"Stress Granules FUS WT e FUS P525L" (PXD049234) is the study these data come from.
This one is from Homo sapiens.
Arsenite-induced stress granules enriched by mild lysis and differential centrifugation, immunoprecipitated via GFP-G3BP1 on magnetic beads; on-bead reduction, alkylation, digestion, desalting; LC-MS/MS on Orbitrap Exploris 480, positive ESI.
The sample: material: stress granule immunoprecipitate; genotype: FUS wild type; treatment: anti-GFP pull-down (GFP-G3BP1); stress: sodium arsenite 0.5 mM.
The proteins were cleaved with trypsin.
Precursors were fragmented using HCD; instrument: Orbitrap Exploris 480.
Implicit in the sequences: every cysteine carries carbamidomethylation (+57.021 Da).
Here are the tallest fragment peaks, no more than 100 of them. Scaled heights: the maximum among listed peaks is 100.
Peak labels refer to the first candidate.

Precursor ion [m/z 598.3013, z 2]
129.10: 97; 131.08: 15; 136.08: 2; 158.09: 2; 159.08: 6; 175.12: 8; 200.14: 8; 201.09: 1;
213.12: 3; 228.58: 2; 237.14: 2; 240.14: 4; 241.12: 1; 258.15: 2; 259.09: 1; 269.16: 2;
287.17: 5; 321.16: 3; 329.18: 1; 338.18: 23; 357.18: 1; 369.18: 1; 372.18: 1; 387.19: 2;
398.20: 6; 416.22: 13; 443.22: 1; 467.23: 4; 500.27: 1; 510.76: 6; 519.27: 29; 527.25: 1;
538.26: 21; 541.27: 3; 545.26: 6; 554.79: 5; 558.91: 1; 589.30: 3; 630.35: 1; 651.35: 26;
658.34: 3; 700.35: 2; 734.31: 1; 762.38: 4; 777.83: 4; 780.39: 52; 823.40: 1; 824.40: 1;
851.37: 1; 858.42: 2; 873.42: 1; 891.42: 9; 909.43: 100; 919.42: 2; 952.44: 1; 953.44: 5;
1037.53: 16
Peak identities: 175.12 [y1]; 338.18 [y2]; 467.23 [y3]; 538.26 [y4]; 651.35 [y5]; 780.39 [y6]; 909.43 [y7]; 1037.53 [y8]; 519.27 [y8++]; 554.79 [y9++]; 159.08 [b2]; 287.17 [b3]; 416.22 [b4]; 545.26 [b5]; 658.34 [b6]; 858.42 [b8]; 158.09 [y1-NH3]; 321.16 [y2-NH3]; 762.38 [y6-H2O]; 891.42 [y7-H2O]; 510.76 [y8-NH3++]; 269.16 [b3-H2O]; 398.20 [b4-H2O]; 527.25 [b5-H2O]; 131.08 [a2]; 630.35 [a6]; 589.30 [prec-H2O++]; 200.14 [int AK]; 201.09 [int AE]; 240.14 [int KE-H2O]; 258.15 [int KE]; 259.09 [int EE]; 329.18 [int AKE]; 369.18 [int KEE-H2O]; 372.18 [int EEI]; 387.19 [int KEE]; 443.22 [int EEIA]; 500.27 [int KEEI]; 136.08 [imm(Y)]
Peptide: SAKEEIAEYR (99%)
Mass error: -0.0 ppm | Intensity explained: 76% | Backbone bonds with an ion: 9 of 9 | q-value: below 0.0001 | Protein match: Neurofilament medium polypeptide (NEFM, P07197) | Taxon: Homo sapiens | Observed mass: 1194.588 Da